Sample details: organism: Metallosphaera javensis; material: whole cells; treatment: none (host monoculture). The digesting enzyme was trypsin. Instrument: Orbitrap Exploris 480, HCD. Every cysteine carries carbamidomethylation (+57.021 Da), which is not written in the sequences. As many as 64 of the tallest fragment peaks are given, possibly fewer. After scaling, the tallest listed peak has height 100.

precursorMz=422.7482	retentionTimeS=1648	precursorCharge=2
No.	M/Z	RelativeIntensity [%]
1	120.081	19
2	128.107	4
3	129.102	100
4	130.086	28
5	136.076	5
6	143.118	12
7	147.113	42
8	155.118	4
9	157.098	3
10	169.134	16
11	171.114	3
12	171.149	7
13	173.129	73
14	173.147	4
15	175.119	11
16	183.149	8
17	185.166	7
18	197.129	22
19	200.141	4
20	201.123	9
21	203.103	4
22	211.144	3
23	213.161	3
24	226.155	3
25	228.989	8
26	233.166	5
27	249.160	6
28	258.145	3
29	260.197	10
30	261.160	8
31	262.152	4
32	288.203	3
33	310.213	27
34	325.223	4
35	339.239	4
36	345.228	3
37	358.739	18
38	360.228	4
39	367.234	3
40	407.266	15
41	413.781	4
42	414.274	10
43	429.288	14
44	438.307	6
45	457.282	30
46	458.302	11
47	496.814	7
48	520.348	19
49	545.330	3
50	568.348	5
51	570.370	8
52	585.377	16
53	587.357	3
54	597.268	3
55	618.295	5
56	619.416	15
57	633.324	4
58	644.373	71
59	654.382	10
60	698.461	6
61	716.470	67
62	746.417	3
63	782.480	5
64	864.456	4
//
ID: TVGEIVAR (confidence 0.90)
Molecular formula: C36H65N11O12
Mass error: +0.5 ppm
Cleavages seen: 4 of 7
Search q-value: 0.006
Measured neutral mass: 843.482 Da
Residues whose order the peaks leave open: T1-V2, E4-I5, V6-A7
Peak identities: 173.13 a2, 644.37 y6, 175.12 y1, 201.12 b2, 258.15 b3, 345.23 y3, 587.36 y5
Probable co-eluting peptide: KPVIFIK (2+, m/z 422.79): 147.11 y1, 226.16 b2, 260.20 y2, 325.22 b3, 407.27 y3, 438.31 b4, 520.35 y4, 585.38 b5, 619.42 y5, 698.46 b6, 716.47 y6